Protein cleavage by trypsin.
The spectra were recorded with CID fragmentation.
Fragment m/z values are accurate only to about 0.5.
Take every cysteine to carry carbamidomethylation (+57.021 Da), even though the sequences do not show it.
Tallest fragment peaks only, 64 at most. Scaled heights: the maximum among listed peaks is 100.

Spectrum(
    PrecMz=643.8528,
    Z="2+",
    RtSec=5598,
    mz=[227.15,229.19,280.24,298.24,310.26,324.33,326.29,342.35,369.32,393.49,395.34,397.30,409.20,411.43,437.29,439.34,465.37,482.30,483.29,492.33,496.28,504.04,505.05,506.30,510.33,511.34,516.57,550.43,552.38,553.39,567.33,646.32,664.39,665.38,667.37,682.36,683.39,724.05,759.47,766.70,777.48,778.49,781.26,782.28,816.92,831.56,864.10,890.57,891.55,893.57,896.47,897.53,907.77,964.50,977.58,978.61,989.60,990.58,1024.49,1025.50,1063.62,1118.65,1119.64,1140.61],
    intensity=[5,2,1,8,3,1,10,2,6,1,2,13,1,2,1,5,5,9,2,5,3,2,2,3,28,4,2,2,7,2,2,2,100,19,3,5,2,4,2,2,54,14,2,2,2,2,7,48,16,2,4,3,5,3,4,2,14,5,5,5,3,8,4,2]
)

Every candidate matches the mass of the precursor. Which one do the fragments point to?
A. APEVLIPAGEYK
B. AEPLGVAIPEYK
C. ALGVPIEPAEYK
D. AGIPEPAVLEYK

Answer: A (APEVLIPAGEYK). Matched b and y fragment ions: 14 for A, 8 for B, 6 for C and 5 for D.

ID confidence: 0.99
Annotation: 664.39 y(6) | 777.48 y(7) | 890.57 y(8) | 510.33 b(5) | 665.38 y(6)+i | 891.55 y(8)+i | 989.60 y(9) | 778.49 y(7)+i | 397.30 b(4) | 482.30 a(5) | 1118.65 y(10) | 298.24 b(3) | 369.32 a(4) | 990.58 y(9)+i | 439.34 y(3) | 492.33 b(5)-H2O | 511.34 b(5)+i | 977.58 b(10) | 1119.64 y(10)+i | 310.26 y(2) | 496.28 y(4) | 1140.61 b(11) | 567.33 y(5) | 978.61 b(10)+i